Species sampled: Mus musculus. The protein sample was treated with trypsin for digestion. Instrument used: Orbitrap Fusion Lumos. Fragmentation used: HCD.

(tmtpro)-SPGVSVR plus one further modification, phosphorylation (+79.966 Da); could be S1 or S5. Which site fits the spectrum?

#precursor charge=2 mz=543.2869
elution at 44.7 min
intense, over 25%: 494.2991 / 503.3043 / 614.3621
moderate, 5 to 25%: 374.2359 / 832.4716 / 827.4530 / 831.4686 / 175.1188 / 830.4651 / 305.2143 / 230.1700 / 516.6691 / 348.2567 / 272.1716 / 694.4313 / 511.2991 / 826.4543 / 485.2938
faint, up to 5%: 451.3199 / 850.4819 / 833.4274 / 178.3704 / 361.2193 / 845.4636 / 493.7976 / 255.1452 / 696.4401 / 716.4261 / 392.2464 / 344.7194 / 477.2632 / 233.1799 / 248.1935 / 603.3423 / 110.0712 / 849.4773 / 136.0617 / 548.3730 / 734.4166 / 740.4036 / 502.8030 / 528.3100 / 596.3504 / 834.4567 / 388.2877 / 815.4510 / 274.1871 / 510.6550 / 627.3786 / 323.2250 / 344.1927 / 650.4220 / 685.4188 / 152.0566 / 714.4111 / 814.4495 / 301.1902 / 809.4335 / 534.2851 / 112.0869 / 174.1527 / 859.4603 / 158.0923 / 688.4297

The modification is placed on S1, which gives (tmtpro)-S(ph)PGVSVR. The ions y3 at 361.2193 and y6 at 614.3621 fit S1 and not S5.

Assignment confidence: confident
Peak assignments: 112.0869 Imm-R-NH3, 158.0923 y1-NH3, 175.1188 y1, 274.1871 y2, 305.2143 whole tag, 344.1927 y3-NH3, 361.2193 y3, 494.2991 precursor-H3PO4++, 528.3100 b3-H3PO4, 534.2851 precursor-H2O++, 596.3504 y6-H2O, 614.3621 y6, 627.3786 b4-H3PO4, 714.4111 b5-H3PO4